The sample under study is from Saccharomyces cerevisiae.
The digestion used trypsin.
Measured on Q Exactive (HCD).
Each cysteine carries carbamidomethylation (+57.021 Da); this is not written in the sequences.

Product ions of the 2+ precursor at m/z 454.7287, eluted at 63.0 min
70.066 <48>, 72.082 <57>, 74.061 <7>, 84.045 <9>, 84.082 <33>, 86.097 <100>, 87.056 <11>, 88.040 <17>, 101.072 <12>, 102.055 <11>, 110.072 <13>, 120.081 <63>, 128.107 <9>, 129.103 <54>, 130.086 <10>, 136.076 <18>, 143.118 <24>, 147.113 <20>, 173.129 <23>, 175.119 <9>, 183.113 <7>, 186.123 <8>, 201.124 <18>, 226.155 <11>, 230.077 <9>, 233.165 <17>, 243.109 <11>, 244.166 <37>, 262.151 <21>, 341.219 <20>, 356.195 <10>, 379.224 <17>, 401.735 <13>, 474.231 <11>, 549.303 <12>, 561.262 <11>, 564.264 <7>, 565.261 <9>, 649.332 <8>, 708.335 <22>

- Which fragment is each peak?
  175.119,y1 +R
262.151,y2 +S
474.231,y4 +PD
561.262,y5 +S
708.335,y6 +F
201.124,b2 +VT
183.113,b2-H2O
173.129,a2
70.066,immonium P
72.082,immonium V
74.061,immonium T
88.040,immonium D
120.081,immonium F

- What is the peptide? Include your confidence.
  1. VTFSPDSR (very high)